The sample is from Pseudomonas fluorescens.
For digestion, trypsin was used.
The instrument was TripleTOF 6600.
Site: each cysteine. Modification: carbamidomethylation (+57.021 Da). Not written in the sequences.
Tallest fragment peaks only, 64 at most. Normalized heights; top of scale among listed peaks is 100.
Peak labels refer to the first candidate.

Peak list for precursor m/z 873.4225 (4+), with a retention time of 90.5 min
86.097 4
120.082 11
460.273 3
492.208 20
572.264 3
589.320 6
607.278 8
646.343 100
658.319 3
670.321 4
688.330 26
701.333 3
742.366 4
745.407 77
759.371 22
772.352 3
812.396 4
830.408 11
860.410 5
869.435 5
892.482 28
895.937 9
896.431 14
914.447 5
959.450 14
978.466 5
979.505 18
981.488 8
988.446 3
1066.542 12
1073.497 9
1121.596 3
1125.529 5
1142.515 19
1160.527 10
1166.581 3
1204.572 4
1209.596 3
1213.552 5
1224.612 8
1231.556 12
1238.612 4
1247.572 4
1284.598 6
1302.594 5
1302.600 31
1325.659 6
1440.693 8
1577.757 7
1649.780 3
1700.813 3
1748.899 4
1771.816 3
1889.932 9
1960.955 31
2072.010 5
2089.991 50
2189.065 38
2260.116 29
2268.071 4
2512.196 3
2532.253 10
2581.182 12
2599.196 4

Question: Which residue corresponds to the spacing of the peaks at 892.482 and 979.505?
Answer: The gap is 87.023, which matches serine (S), residue mass 87.032.

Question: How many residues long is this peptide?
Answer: The peptide is 37 residues long.

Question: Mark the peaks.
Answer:
Imm-L/I 86.097
Imm-F 120.082
y4 460.273
b5 492.208
y5 589.320
y6 646.343
b7-H2O 670.321
b7 688.330
y7 745.407
b8 759.371
b9-H2O 812.396
b9 830.408
y8 892.482
b10 959.450
y9 979.505
y10 1066.542
b12 1073.497
b13-H2O 1142.515
b13 1160.527
y25++ 1209.596
b14-H2O 1213.552
y12 1224.612
b14 1231.556
b28-H2O++ 1247.572
y23 2260.116
b28 2512.196
y27 2532.253
b29-H2O 2581.182
b29 2599.196

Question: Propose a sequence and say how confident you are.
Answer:
1) ATGFDPVAAEGGSATVEAVAAAHDAGTSSFVGEELAK 0.85
2) ATGFDPVAAEGGSAAVEAVAAAHDAGTSSFVSEELAK 0.05
More than one sequence is compatible with the scan.

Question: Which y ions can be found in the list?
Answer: y4, y5, y6, y7, y8, y9, y10, y12, y23, y25 and y27.

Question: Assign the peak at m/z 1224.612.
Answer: What appears at m/z 1224.612 is y12, namely the last 12 residues (GTSSFVGEELAK), charge 1+.